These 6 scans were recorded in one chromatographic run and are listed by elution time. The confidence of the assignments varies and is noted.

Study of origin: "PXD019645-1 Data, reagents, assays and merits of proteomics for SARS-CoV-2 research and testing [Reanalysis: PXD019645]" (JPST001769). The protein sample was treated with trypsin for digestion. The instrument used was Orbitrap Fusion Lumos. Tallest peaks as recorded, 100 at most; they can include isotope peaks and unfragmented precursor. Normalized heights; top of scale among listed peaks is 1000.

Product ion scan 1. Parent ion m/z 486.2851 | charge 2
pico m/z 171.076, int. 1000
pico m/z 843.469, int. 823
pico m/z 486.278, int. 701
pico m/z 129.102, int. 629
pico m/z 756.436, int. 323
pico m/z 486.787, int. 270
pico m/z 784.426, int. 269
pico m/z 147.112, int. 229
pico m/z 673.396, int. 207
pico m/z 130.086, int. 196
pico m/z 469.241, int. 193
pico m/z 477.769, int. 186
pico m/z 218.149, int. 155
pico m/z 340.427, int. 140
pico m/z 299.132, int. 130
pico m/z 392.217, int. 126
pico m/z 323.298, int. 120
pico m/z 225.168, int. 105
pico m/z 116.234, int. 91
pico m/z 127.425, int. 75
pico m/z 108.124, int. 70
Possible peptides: none found

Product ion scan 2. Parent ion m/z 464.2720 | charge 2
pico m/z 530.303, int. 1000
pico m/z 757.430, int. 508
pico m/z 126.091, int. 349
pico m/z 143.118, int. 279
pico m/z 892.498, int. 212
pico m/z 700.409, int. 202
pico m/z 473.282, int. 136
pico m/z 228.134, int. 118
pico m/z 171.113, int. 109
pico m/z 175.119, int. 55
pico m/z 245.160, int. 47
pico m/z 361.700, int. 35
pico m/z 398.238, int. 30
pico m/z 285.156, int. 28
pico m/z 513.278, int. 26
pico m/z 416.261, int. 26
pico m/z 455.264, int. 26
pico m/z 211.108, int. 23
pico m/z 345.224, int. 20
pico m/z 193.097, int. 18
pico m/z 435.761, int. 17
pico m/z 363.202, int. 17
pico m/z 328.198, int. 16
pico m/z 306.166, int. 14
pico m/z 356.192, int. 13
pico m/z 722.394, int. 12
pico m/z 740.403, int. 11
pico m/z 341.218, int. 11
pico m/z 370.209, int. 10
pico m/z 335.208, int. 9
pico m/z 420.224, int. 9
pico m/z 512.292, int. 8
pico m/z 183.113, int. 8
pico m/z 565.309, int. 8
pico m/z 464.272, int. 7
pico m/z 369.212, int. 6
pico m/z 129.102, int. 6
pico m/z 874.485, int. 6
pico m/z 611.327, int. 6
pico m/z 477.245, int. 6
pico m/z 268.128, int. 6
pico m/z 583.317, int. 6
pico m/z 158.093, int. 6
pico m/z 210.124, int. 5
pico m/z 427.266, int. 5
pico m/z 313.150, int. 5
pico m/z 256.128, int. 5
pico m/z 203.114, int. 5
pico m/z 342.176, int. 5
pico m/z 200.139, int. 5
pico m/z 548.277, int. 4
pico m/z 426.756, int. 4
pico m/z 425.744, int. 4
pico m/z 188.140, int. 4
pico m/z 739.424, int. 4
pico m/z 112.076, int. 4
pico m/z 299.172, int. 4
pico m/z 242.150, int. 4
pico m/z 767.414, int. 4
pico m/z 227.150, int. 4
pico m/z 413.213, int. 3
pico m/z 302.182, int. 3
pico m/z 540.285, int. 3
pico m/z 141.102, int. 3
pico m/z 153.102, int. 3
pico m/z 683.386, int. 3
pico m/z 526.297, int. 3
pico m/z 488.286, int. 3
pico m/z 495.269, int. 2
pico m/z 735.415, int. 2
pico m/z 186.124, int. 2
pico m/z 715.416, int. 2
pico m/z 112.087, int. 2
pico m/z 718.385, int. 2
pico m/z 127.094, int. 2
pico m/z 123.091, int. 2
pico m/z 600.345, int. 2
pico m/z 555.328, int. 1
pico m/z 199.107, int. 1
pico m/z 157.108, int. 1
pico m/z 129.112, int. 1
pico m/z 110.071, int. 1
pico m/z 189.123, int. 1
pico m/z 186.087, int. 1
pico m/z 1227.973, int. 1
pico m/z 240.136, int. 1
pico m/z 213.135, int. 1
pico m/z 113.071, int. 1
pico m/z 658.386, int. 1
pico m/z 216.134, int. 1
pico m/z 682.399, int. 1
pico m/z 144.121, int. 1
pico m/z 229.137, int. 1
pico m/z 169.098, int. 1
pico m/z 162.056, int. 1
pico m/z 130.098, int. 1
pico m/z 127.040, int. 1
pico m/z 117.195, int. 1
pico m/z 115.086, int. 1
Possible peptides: unassigned

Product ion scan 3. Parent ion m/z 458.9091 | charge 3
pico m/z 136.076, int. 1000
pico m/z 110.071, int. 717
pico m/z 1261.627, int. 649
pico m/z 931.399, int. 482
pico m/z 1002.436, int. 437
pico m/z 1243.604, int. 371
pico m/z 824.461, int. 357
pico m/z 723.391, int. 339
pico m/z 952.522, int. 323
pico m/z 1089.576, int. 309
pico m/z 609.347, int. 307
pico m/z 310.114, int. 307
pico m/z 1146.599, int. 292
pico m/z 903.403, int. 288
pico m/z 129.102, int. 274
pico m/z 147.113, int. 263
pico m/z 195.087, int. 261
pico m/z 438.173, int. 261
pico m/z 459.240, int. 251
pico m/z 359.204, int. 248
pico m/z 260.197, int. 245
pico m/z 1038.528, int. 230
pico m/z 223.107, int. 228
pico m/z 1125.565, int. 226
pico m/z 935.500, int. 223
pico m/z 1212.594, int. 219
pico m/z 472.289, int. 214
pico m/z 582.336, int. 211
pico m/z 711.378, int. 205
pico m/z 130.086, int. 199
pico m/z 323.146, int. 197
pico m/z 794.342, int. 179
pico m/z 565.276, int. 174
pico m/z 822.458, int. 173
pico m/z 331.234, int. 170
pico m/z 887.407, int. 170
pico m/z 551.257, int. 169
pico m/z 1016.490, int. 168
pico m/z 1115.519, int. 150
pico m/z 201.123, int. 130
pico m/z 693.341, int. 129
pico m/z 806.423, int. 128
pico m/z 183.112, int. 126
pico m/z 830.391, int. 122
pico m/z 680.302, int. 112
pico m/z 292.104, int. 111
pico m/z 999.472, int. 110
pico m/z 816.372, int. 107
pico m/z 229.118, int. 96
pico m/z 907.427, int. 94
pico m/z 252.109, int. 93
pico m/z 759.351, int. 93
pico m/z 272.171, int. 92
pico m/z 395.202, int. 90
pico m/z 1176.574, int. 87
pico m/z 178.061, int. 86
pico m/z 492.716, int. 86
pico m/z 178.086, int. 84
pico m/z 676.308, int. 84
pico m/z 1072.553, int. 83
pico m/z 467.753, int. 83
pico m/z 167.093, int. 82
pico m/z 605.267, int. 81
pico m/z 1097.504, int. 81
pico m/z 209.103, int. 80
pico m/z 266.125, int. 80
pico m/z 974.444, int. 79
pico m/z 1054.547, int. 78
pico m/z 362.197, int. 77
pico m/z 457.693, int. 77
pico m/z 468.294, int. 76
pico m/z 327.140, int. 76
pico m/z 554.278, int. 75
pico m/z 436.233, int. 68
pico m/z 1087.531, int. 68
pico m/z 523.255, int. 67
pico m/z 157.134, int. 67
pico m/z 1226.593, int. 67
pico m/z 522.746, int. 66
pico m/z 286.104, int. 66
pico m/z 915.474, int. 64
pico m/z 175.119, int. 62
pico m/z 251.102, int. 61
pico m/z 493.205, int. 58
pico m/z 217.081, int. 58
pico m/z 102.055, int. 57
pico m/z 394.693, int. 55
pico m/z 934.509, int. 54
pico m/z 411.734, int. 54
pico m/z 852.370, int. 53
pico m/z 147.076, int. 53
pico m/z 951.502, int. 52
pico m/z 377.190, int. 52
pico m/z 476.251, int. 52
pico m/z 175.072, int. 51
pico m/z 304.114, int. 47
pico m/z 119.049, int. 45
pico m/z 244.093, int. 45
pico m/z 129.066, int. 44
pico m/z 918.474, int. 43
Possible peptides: no peptide assigned

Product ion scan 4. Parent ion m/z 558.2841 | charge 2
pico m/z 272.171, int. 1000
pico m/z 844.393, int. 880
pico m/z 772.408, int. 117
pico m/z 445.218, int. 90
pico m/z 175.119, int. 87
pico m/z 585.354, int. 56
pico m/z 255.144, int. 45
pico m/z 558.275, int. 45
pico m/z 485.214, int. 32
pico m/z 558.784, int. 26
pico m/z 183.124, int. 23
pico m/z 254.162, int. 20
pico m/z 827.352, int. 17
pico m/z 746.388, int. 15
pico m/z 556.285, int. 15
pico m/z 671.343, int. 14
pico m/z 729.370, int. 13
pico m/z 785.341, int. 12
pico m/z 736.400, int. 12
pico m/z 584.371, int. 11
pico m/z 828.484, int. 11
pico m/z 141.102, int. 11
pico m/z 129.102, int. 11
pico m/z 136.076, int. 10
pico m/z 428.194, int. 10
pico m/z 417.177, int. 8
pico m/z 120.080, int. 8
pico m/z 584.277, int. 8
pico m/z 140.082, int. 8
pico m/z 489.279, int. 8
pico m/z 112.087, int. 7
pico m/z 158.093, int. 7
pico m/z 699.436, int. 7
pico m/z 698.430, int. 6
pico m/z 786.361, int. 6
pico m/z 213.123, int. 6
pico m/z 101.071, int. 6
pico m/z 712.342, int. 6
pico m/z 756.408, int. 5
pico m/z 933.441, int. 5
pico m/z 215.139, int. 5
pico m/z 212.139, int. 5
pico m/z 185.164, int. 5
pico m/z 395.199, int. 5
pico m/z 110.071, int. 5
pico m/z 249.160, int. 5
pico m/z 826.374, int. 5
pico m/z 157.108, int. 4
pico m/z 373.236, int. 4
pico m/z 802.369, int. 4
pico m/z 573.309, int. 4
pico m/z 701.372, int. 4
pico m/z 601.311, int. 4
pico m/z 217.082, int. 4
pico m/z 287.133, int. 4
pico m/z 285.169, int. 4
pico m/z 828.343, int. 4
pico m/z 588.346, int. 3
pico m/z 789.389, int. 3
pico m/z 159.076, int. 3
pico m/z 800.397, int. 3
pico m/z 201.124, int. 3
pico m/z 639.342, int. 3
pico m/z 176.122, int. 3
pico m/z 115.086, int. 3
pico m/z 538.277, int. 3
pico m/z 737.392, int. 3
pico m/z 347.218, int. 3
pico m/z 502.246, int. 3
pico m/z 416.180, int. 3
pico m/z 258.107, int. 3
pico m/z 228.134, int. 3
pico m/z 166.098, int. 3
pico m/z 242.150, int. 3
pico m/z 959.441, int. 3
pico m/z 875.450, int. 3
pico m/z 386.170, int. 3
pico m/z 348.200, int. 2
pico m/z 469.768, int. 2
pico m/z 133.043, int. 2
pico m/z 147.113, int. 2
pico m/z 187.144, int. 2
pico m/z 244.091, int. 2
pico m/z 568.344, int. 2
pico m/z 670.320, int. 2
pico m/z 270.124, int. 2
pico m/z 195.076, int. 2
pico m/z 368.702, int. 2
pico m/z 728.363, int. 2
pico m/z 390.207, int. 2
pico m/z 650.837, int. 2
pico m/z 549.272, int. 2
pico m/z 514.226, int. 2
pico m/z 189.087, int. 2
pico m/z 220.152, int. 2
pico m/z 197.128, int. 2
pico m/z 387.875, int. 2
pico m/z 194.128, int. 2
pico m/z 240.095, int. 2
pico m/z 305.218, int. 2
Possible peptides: none found

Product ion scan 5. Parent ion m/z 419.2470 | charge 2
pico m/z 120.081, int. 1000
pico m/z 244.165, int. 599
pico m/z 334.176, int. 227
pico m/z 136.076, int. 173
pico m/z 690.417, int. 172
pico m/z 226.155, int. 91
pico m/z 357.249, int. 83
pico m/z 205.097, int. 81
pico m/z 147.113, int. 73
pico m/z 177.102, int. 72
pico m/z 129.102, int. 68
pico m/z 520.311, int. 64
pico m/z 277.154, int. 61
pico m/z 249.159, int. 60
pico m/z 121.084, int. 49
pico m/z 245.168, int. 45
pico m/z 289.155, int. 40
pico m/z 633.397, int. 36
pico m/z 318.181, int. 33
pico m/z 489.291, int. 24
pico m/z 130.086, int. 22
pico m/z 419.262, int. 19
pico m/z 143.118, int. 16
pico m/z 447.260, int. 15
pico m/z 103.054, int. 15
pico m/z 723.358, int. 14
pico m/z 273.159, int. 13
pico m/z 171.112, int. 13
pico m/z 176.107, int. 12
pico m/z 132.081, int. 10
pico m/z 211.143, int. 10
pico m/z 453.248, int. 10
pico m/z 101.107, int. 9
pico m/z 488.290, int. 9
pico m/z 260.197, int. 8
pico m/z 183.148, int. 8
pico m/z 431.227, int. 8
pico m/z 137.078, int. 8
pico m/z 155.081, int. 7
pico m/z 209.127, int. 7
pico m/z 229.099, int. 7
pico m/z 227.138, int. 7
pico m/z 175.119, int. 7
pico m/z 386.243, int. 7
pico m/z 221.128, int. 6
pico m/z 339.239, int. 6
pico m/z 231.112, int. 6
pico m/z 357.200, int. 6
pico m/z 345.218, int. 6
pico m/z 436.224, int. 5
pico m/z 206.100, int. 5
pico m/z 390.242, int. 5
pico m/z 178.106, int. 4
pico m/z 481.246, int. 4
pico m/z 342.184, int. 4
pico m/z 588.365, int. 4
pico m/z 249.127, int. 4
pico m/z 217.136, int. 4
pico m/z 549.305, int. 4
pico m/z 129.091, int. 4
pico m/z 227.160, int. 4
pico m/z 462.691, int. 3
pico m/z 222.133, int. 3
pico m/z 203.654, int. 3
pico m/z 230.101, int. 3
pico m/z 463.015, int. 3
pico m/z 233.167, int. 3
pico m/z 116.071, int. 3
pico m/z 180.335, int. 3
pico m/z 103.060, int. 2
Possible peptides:
#1 FGLYLPK (fairly confident)
Monoisotopic mass: 836.4796 Da; Matched intensity: 91%; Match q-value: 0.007; Stretches of unproven order: none
Annotated peaks: 101.107 imm. K; 120.081 imm. F; 121.084 imm. F+i; 129.102 y1-H2O; 130.086 y1-NH3; 136.076 imm. Y; 137.078 imm. Y+i; 143.118 int(GL-CO); 147.113 y1; 171.112 int(GL); 177.102 a2; 178.106 a2+i; 183.148 int(LP-CO); 205.097 b2; 206.100 b2+i; 211.143 int(LP); 226.155 y2-H2O; 227.138 y2-NH3; 227.160 y2-H2O+i; 244.165 y2; 245.168 y2+i; 249.159 int(LY-CO); 277.154 int(LY); 318.181 b3; 334.176 int(GLY); 339.239 y3-H2O; 357.249 y3; 447.260 int(GLYL); 453.248 a4; 481.246 b4; 520.311 y4; 633.397 y5; 690.417 y6

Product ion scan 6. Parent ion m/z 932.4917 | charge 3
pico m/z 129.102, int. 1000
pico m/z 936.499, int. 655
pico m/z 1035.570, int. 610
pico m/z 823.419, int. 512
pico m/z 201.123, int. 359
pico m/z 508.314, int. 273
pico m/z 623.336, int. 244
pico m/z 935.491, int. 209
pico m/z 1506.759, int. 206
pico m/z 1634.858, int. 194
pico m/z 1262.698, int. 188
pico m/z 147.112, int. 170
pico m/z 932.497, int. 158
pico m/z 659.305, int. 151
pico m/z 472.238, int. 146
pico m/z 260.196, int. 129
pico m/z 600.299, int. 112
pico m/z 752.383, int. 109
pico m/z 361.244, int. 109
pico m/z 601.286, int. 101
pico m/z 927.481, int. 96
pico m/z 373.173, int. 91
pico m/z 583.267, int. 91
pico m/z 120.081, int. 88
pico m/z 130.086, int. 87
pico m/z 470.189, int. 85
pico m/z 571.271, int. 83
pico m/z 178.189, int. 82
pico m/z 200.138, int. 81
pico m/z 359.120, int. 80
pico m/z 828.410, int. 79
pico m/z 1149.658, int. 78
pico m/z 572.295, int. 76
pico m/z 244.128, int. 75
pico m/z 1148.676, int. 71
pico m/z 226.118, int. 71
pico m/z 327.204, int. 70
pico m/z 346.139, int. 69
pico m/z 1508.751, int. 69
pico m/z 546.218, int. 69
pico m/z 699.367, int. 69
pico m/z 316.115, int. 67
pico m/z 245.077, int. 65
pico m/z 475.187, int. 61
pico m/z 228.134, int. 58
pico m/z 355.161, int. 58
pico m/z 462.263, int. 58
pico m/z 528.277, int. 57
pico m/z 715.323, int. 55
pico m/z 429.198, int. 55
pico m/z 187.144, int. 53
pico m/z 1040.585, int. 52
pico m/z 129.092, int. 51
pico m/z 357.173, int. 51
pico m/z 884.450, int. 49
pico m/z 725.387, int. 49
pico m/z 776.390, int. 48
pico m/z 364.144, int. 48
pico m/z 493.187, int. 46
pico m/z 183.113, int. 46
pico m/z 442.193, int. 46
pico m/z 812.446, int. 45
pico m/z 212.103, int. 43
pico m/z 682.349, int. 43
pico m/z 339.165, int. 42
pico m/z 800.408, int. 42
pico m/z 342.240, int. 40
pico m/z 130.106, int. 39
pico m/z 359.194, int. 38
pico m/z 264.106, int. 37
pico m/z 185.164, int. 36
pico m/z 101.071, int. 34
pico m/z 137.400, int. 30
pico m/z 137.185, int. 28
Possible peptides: no peptide assigned